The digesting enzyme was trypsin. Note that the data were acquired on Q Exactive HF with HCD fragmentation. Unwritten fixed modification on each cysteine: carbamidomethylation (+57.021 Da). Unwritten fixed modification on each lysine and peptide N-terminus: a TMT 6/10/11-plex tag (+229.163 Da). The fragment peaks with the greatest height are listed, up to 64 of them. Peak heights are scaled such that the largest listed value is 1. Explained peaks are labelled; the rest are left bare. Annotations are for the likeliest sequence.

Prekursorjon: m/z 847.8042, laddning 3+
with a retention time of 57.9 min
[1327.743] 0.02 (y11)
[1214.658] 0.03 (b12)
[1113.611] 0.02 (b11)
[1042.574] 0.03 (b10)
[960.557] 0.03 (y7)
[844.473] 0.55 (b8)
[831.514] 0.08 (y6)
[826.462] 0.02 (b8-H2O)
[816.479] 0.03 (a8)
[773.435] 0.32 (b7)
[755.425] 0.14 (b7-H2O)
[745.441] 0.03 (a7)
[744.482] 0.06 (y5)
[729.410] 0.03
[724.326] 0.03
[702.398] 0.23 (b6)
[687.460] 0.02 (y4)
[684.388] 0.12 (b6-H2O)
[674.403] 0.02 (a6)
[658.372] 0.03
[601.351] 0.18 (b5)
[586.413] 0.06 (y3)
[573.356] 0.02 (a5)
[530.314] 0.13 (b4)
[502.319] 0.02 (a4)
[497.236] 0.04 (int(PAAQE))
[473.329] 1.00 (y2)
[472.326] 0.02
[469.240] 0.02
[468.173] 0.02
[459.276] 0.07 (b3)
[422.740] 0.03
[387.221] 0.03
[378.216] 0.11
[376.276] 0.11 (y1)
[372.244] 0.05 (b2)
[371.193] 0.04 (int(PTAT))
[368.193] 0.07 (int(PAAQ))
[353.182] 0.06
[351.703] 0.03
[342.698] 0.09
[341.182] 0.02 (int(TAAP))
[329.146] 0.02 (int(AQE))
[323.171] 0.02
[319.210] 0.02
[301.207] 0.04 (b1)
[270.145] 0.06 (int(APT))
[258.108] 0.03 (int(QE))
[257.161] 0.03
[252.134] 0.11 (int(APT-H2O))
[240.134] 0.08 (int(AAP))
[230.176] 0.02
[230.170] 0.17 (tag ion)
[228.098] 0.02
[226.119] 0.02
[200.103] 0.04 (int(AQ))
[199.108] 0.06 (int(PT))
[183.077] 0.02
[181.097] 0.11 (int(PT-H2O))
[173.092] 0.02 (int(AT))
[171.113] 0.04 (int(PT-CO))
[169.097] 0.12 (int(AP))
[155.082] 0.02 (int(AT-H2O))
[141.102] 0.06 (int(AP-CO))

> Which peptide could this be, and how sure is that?
  AASAATAAPTATPAAQESGTIPK [99%]

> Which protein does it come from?
Alkyldihydroxyacetonephosphate synthase, peroxisomal (AGPS, O00116), residues 63 to 85.

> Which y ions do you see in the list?
y1, y2, y3, y4, y5, y6, y7 and y11.

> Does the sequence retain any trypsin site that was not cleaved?
Missed cleavages: none.